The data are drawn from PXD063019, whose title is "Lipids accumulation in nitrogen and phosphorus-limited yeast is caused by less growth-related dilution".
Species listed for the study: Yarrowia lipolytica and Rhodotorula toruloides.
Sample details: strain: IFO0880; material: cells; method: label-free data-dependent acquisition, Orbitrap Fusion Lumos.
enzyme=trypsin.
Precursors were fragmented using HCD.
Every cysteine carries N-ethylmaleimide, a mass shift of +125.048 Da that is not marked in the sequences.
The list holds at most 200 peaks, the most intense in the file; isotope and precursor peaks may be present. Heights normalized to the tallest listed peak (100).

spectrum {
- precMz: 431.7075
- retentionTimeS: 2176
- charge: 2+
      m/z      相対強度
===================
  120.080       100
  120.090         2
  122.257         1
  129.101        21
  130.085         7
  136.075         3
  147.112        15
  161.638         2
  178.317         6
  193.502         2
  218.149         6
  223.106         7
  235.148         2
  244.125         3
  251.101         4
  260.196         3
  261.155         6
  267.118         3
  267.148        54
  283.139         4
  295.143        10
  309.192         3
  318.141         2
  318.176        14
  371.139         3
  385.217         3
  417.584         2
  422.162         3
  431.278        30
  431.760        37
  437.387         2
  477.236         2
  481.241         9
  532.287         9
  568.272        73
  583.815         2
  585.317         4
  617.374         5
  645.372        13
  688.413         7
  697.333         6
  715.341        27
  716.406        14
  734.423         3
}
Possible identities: {"FFSYGNK": 0.99}
Modified residues: none
Formula: C42H55N9O11
Precursor mass error: -1.9 ppm
Bond coverage: 6 of 6
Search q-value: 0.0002
Cleavage: one end was not made by the enzyme
Stretches of unproven order: none
Fragment ions:
ion	m/z
imm(F)	120.080
y1-H2O	129.101
y1-NH3	130.085
imm(Y)	136.075
y1	147.112
int SY-CO	223.106
y2-NH3	244.125
int SY	251.101
y2	261.155
a2	267.148
b2	295.143
y3	318.176
y4	481.241
y5	568.272
y6-H2O	697.333
y6	715.341